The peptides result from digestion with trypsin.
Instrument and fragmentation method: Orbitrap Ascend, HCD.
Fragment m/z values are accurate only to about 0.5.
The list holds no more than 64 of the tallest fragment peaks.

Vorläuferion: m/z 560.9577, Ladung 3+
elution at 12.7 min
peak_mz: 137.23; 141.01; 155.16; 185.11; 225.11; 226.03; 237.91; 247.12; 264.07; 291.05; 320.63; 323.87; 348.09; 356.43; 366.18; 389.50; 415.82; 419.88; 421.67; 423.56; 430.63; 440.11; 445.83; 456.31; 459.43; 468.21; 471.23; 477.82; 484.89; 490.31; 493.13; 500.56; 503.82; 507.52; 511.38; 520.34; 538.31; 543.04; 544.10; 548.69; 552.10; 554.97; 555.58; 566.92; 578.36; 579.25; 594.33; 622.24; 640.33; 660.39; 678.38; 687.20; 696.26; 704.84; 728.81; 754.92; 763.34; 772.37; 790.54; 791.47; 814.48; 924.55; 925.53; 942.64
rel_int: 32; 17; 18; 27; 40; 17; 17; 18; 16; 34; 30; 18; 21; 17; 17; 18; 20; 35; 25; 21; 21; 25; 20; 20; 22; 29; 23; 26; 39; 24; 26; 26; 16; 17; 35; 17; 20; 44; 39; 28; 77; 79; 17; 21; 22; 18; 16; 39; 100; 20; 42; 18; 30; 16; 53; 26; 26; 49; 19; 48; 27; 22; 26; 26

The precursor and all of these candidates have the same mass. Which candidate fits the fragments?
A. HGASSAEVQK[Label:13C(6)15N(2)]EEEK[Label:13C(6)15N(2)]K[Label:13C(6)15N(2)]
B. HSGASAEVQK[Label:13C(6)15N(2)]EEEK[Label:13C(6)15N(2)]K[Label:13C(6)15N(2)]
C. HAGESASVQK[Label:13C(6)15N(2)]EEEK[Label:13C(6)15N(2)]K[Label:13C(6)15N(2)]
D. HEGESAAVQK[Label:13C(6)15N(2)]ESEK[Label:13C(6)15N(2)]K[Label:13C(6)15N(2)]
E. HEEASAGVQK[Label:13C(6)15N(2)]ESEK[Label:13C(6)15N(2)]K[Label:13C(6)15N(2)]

B (HSGASAEVQK[Label:13C(6)15N(2)]EEEK[Label:13C(6)15N(2)]K[Label:13C(6)15N(2)]).

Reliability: almost certain
Assigned peaks: 155.16 is y1 | 678.38 is y5 | 814.48 is y6 | 942.64 is y7 | 728.81 is y13++ | 772.37 is y14++ | 225.11 is b2 | 440.11 is b5 | 511.38 is b6 | 640.33 is b7 | 320.63 is b7++ | 566.92 is b11++ | 137.23 is y1-H2O | 660.39 is y5-H2O | 925.53 is y7-NH3 | 264.07 is b3-H2O | 754.92 is b14-H2O++ | 622.24 is b7-H2O or b12-H2O++ | 554.97 is precursor-H2O+++